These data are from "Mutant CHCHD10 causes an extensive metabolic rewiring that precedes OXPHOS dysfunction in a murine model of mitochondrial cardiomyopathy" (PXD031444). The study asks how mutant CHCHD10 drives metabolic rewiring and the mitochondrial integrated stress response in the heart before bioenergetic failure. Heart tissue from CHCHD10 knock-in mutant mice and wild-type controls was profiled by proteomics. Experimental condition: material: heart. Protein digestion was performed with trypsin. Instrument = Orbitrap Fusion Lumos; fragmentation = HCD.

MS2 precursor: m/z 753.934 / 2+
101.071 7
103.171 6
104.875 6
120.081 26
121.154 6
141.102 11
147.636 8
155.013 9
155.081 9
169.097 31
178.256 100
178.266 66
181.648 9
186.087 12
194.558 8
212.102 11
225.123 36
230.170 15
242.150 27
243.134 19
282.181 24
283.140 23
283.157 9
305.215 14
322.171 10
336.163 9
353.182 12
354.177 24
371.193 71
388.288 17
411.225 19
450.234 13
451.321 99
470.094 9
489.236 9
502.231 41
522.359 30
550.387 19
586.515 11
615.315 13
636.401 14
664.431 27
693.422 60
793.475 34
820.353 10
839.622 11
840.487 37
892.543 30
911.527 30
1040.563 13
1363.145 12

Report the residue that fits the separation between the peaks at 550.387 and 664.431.
Gap of 114.044 observed, consistent with residue mass 114.043 for asparagine (N).

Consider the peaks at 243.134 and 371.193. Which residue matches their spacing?
The distance between the peaks is 128.059, which fits the residue mass of glutamine (Q), 128.059.

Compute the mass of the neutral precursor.
From (m/z − 1.00728) × 2 we get 1505.853 Da.

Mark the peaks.
451.321: y1 +K[TMTpro]
550.387: y2 +V
664.431: y3 +N
793.475: y4 +E
892.543: y5 +V
243.134: b2 +[Acetyl]-SL
371.193: b3 +Q
502.231: b4 +M
615.315: b5 +I
225.123: b2-H2O
353.182: b3-H2O
101.071: Imm-Q
305.215: cleaved tag

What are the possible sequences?
[Acetyl]-SLQMIVENVK[TMTpro] (99%)

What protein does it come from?
Katanin p60 ATPase-containing subunit A1 (Katna1, Q9WV86), residues 2 to 11.